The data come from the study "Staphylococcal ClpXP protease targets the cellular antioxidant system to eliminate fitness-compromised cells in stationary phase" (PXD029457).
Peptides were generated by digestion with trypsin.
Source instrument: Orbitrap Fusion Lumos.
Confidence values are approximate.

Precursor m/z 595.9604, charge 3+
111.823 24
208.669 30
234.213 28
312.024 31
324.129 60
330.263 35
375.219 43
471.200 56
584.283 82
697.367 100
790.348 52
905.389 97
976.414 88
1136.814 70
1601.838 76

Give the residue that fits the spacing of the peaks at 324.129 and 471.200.
Gap 147.071: phenylalanine (F), residue mass 147.068.

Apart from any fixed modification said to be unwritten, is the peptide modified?
None to report.

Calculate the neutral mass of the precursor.
M = (m/z − 1.00728) × 3 = 1784.859 Da.

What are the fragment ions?
b3	324.129
y3	375.219
b4	471.200
b5	584.283
b6	697.367
y7	790.348
y8	905.389
y9	976.414

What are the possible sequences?
- GHEFIILADNGEDLDK [99%]

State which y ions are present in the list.
y3, y7, y8 and y9.

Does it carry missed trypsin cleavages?
Missed sites: 0.